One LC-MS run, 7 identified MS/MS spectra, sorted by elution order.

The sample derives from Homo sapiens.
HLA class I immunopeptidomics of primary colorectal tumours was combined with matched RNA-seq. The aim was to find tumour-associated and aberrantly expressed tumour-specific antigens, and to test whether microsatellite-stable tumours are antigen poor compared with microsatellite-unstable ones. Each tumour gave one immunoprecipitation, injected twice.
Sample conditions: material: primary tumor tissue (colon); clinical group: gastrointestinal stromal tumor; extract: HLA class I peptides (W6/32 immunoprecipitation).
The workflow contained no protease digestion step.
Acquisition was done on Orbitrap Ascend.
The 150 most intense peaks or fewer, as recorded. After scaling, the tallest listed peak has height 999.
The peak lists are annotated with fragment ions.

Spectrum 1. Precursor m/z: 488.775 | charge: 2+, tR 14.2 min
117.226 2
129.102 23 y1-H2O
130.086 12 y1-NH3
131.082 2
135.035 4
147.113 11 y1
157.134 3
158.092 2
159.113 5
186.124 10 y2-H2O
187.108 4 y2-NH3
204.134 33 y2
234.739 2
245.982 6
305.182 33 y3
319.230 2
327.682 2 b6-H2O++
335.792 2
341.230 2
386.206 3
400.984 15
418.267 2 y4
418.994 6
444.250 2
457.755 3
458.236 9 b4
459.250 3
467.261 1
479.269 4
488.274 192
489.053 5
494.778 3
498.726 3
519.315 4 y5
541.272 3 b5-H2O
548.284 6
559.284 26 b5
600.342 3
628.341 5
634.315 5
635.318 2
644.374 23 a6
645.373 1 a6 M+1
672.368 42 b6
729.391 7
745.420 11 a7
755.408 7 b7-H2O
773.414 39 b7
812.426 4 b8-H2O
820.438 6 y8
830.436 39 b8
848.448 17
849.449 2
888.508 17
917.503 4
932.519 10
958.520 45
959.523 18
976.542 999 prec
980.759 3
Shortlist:
1. RTAETITGK | confident
PTMs: none | Formula: C40H73N13O15 | Bonds covered: 6 of 8 | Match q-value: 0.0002 | From protein: Myocilin (MYOC, Q99972) | Protein positions: 258-266 | Neutral mass: 975.535 Da

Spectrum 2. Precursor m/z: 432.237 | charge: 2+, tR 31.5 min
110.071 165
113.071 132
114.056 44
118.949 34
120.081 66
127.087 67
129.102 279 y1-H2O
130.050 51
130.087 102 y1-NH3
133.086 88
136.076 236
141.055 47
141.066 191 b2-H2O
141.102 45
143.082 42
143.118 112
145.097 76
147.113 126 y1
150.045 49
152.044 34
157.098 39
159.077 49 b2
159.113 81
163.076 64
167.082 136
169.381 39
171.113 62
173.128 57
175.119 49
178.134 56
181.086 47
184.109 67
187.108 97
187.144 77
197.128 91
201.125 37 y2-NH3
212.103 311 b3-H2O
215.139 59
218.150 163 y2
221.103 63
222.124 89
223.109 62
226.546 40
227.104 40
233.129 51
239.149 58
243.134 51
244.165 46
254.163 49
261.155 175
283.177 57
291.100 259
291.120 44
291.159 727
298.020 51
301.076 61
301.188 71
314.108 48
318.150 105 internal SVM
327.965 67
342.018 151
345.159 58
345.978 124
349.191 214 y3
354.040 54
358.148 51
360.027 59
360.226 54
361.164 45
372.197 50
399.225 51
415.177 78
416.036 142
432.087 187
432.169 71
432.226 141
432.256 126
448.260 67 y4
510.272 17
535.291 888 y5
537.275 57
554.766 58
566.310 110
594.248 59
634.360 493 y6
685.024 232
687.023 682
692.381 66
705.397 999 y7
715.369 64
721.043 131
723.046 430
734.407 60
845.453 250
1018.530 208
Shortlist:
1. GTAVSVMAK | confident
PTMs: none | Formula: C36H66N10O12S | Bonds covered: 7 of 8 | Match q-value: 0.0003 | From protein: RB1-inducible coiled-coil protein 1 (RB1CC1, Q8TDY2) | Protein positions: 193-201 | Neutral mass: 862.459 Da

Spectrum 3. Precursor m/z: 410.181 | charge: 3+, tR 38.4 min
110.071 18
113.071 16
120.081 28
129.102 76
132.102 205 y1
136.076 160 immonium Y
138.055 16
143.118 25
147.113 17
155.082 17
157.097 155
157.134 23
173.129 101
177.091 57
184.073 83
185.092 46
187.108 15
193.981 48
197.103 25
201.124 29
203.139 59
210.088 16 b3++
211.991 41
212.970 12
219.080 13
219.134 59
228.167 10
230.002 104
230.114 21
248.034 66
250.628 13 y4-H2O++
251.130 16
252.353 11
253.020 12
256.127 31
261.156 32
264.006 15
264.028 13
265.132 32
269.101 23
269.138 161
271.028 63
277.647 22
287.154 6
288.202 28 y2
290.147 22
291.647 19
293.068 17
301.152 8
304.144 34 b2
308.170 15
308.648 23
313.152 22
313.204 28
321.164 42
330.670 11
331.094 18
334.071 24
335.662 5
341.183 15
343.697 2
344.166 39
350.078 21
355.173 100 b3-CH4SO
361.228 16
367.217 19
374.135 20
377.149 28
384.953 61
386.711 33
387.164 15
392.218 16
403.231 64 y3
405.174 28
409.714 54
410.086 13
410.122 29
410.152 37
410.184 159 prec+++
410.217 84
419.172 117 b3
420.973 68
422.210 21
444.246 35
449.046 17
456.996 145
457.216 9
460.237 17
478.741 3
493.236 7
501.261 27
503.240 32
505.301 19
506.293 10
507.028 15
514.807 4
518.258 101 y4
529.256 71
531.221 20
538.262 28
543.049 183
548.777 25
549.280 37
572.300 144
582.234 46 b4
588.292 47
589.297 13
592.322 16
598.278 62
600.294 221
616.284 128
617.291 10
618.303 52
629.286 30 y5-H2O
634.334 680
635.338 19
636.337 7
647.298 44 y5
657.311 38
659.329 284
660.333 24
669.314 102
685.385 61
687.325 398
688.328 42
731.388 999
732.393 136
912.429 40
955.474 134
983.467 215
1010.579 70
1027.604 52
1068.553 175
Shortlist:
1. RM[Oxidation]DYEDDRL | fairly confident
PTMs: oxidation on M2 | Formula: C49H77N15O20S | Bonds covered: 7 of 8 | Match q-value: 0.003 | From protein: Matrin-3 (MATR3, P43243) | Protein positions: 216-224 | Neutral mass: 1227.521 Da

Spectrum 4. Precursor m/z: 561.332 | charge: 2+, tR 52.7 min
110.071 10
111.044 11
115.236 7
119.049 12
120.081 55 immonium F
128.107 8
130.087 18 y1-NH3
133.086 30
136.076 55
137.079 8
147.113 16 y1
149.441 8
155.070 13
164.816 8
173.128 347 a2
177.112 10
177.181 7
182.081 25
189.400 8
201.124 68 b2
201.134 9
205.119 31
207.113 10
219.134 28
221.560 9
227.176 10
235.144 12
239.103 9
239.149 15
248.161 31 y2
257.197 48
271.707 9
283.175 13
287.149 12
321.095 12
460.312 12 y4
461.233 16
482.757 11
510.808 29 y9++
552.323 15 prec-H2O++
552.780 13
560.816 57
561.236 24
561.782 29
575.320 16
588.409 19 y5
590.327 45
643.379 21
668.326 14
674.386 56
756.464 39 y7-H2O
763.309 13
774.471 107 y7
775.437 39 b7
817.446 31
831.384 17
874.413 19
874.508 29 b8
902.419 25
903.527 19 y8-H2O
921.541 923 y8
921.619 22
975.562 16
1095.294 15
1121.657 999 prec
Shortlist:
1. TVFGEKLVTK | confident
PTMs: none | Formula: C52H88N12O15 | Bonds covered: 8 of 9 | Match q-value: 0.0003 | From protein: 1-phosphatidylinositol 4,5-bisphosphate phosphodiesterase epsilon-1 (PLCE1, Q9P212) | Protein positions: 1503-1512 | Neutral mass: 1120.649 Da

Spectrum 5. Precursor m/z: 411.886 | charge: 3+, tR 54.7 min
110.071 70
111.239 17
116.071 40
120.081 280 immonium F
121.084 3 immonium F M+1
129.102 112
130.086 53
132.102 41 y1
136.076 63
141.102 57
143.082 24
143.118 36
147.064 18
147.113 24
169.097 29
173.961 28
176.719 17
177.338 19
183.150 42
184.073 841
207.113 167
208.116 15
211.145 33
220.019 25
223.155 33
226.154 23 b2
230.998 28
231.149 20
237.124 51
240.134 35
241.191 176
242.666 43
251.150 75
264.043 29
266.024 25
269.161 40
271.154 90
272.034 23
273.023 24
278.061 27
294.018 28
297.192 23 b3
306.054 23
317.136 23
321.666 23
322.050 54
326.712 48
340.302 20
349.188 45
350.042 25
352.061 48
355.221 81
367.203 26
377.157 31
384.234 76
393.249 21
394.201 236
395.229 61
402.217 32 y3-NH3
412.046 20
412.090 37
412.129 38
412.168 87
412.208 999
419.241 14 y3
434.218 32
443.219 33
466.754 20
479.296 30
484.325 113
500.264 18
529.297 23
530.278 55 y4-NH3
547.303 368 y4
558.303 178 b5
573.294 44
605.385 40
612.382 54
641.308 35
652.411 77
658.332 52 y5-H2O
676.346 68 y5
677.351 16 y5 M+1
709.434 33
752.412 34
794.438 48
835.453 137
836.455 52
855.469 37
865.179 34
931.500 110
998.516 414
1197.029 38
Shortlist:
1. KPANFEQRML | confident
PTMs: none | Formula: C54H88N16O15S | Bonds covered: 6 of 9 | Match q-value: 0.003 | From protein: Utrophin (UTRN, P46939) | Protein positions: 1436-1445 | Neutral mass: 1232.636 Da

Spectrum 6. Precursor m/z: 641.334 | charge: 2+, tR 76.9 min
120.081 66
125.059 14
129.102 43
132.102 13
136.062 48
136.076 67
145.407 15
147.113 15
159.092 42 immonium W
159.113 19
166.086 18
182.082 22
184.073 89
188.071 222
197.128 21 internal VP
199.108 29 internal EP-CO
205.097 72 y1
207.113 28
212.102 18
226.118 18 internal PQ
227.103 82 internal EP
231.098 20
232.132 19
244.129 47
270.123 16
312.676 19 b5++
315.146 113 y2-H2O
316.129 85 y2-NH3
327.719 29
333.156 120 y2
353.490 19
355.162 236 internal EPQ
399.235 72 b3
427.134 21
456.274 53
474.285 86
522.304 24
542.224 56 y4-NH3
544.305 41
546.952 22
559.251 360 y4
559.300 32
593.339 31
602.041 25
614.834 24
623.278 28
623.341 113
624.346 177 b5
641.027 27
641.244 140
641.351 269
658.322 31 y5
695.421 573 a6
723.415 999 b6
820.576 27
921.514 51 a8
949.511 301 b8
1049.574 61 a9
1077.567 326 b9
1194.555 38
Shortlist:
1. RLEPQVPEQW | confident
PTMs: none | Formula: C58H88N16O17 | Bonds covered: 5 of 9 | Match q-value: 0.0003 | From protein: Laminin subunit beta-2 (LAMB2, P55268) | Protein positions: 626-635 | Neutral mass: 1280.653 Da

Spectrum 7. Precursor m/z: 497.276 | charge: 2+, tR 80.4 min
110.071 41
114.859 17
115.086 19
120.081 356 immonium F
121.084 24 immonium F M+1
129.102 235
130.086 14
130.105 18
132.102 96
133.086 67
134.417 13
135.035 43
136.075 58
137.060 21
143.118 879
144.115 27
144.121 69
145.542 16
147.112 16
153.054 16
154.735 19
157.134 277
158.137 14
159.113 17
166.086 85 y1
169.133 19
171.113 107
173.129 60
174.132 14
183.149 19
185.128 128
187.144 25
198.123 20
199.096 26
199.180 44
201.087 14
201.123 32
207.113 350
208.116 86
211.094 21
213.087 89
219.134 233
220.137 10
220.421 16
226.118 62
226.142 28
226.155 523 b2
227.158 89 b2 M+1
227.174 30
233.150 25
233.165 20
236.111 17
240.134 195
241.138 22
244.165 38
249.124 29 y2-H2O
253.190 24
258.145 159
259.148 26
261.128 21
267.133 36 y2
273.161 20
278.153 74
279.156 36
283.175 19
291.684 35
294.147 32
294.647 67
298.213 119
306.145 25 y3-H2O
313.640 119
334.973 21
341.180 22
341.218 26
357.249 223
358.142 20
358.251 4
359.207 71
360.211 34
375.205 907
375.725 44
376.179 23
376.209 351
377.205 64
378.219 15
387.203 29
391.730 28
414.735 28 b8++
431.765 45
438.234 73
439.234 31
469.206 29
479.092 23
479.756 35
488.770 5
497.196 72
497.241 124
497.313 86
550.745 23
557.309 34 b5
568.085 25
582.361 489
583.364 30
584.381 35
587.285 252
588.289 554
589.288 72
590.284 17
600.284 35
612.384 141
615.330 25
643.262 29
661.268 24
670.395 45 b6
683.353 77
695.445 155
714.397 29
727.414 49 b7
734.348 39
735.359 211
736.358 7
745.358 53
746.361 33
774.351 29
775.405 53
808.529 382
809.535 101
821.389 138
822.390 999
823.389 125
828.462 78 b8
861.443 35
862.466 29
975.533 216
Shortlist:
1. KPALM[Oxidation]LGTF | fairly confident
PTMs: oxidation on M5 | Formula: C46H76N10O12S | Bonds covered: 5 of 8 | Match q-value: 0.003 | From protein: Bridge-like lipid transfer protein family member 1 (BLTP1, Q2LD37) | Protein positions: 2510-2518 | Neutral mass: 992.537 Da
Probable co-eluting peptide: GISFPDPKM (2+), giving b2 171.113, b3 258.145, y2 278.153, y3 375.205, y5 587.285, y6 734.348, y7 821.389